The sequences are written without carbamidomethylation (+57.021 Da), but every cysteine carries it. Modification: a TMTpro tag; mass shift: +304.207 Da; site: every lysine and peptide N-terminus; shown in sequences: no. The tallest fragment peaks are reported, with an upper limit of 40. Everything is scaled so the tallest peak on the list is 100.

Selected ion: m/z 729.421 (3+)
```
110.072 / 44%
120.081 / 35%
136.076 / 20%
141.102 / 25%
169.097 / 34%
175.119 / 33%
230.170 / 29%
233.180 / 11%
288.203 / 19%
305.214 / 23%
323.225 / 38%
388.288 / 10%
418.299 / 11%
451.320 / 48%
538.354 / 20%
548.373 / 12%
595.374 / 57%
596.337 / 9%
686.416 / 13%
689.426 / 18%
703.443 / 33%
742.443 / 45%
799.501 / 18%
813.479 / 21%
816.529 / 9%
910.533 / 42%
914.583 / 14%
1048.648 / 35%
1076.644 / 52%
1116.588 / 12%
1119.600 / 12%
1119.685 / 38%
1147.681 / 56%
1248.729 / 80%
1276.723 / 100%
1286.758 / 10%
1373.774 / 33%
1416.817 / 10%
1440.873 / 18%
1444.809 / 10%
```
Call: RIELPYAEPAFGSK
ID confidence: confident
Elemental formula: C89[13C]14H162N20[15N]4O27
Monoisotopic mass: 2185.2392 Da
Cleavages seen: 10 of 13
From protein: Putative pre-mRNA-splicing factor ATP-dependent RNA helicase DHX32 (DHX32, Q7L7V1)
Residues: 597-610
Order not fixed by the main ion series: R1-E3, P5-Y6
Ions assigned:
| m/z | ion |
|---|---|
| 451.32 | y1 +K |
| 538.35 | y2 +S |
| 595.37 | y3 +G |
| 742.44 | y4 +F |
| 813.48 | y5 +A |
| 910.53 | y6 +P |
| 703.44 | b3 +RIE |
| 816.53 | b4 +L |
| 1076.64 | b6 +PY |
| 1147.68 | b7 +A |
| 1276.72 | b8 +E |
| 1373.77 | b9 +P |
| 1444.81 | b10 +A |
| 686.42 | b3-NH3 |
| 799.50 | b4-NH3 |
| 1048.65 | a6 |
| 1119.69 | a7 |
| 1248.73 | a8 |
| 1416.82 | a10 |
| 141.10 | internal PA-CO |
| 169.10 | internal PA |
| 120.08 | Imm-F |
| 136.08 | Imm-Y |
| 305.21 | tag ion |

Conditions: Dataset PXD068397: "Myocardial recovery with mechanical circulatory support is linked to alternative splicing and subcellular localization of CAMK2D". The biological material was derived from Homo sapiens. Enzymatic digestion was performed using trypsin. What were the spectra measured on? Q Exactive HF-X. Charge deconvolution was applied to those fragments whose charge was readable.